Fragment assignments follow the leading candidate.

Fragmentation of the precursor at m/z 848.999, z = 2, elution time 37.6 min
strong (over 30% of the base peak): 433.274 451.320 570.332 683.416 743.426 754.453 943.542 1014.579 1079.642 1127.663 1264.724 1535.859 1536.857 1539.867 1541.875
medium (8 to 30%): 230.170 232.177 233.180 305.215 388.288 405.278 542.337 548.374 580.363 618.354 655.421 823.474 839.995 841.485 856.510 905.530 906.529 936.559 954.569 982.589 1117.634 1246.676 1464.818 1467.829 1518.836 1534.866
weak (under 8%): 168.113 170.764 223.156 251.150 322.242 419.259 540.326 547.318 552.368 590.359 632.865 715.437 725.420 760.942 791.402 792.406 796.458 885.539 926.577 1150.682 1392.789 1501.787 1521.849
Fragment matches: 451.320 is y1 +K(tmtpro), 580.363 is y2 +E, 743.426 is y3 +Y, 856.510 is y4 +I, 943.542 is y5 +S, 1014.579 is y6 +A, 1127.663 is y7 +L, 1264.724 is y8 +H, 632.865 is y8²⁺, 433.274 is b1 +(tmtpro)-Q, 570.332 is b2 +H, 683.416 is b3 +L, 754.453 is b4 +A, 841.485 is b5 +S, 954.569 is b6 +I, 1117.634 is b7 +Y, 1246.676 is b8 +E, 725.420 is y3-H2O, 823.474 is b5-H2O, 936.559 is b6-H2O, 405.278 is a1, 542.337 is a2, 655.421 is a3, 926.577 is a6, 839.995 is p-H2O²⁺, 223.156 is HL-CO internal, 251.150 is HL internal, 305.215 is tag ion
Matches:
1. (tmtpro)-QHLASIYEK(tmtpro), probability 0.99
Mods: a TMTpro tag on the N-terminus and a TMTpro tag on K9
Formula: C65[13C]14H127N15[15N]4O21
Calculated monoisotopic mass: 1695.9805 Da
Backbone bonds with an ion: 8 of 8
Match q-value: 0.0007
Species: Mus musculus

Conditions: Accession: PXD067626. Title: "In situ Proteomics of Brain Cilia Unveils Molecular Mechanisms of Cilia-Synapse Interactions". The origin of the sample is Mus musculus. The sample: extract: streptavidin-enriched biotinylated proteins; fraction: fraction 7. The proteins had been digested by trypsin. Frag. method: HCD.